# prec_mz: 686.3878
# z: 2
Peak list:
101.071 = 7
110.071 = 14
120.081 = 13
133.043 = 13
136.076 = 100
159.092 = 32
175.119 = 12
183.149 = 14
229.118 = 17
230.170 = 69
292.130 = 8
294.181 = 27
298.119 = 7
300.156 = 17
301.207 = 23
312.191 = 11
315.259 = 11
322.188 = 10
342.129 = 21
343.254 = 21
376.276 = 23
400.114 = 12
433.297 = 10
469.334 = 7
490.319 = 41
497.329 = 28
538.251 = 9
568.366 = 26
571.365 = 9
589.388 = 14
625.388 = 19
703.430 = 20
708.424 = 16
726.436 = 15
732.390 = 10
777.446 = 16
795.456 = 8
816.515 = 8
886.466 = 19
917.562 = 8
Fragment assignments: 376.276 y1 +K[+229.1629] | 433.297 y2 +G | 490.319 y3 +G | 589.388 y4 +V | 703.430 y5 +N | 816.515 y6 +L | 917.562 y7 +T | 342.129 b3 +[+42.0106]-SDP | 538.251 b5-H2O | 294.181 int. PIT-H2O | 312.191 int. PIT | 230.170 cleaved tag
Hits:
1. [+42.0106]-SDPITLNVGGK[+229.1629] | 99%
Formula: C57[13C]4H103N14[15N]O20
Share of listed intensity explained: 34%
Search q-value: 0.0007
Species: Homo sapiens
Measured neutral mass: 1370.761 Da

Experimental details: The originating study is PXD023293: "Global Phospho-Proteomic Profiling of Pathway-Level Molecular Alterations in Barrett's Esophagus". Sample source (organism): Homo sapiens. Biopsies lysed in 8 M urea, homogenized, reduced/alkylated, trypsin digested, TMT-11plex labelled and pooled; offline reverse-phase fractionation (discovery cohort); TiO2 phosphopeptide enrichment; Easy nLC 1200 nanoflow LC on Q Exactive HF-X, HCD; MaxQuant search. Sample details: material: esophageal biopsy; multiplexed: Barrett's esophagus, paired adjacent normal and non-Barrett's control biopsies. The proteins had been digested by trypsin. Acquisition instrument: Q Exactive HF-X. These are deconvoluted peaks, so an ion of higher charge, the precursor included, can appear at its 1+ m/z.